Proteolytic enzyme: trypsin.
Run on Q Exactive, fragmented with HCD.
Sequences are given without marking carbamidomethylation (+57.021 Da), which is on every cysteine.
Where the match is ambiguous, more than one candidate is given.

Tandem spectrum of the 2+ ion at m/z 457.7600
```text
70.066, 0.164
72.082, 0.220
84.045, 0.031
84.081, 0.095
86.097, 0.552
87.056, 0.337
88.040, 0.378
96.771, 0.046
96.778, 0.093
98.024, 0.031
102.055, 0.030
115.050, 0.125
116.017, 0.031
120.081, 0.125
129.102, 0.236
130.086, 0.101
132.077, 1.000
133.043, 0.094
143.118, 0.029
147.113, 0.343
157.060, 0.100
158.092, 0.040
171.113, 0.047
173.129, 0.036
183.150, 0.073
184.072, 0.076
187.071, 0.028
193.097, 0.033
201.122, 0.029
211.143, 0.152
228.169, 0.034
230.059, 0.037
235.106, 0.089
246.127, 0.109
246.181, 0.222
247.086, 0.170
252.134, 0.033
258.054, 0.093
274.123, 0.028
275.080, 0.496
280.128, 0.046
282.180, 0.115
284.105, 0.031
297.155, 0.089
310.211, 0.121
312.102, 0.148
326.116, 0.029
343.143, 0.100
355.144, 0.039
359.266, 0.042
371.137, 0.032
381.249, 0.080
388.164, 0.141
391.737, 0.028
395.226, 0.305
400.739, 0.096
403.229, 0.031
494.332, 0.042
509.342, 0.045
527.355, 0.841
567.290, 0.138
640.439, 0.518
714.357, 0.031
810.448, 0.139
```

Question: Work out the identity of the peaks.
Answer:
  147.113 y1+
  246.181 y2+
  359.266 y3+
  527.355 y5+
  640.439 y6+
  400.739 y7++
  275.080 b2+
  388.164 b3+
  129.102 y1-H2O+
  130.086 y1-NH3+
  228.169 y2-H2O+
  258.054 b2-NH3+
  371.137 b3-NH3+
  87.056 a1+
  247.086 a2+
  183.150 internal PI-CO
  211.143 internal PI
  246.127 internal CL-CO
  274.123 internal CL
  282.180 internal LAP
  310.211 internal PIV
  381.249 internal APIV
  70.066 imm. P
  72.082 imm. V
  84.081 imm. K-NH3
  86.097 imm. L/I
  133.043 imm. C(cam)

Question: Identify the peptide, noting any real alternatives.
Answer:
1) NCLAPIVK, 0.99

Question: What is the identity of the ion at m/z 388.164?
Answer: m/z 388.164 is labelled b3+, which refers to the first 3 residues (NCL), charge 1+.

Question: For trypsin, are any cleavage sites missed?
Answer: There are none.

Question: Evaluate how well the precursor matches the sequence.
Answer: Theoretical m/z = 457.7600, thus error = -0.1 ppm.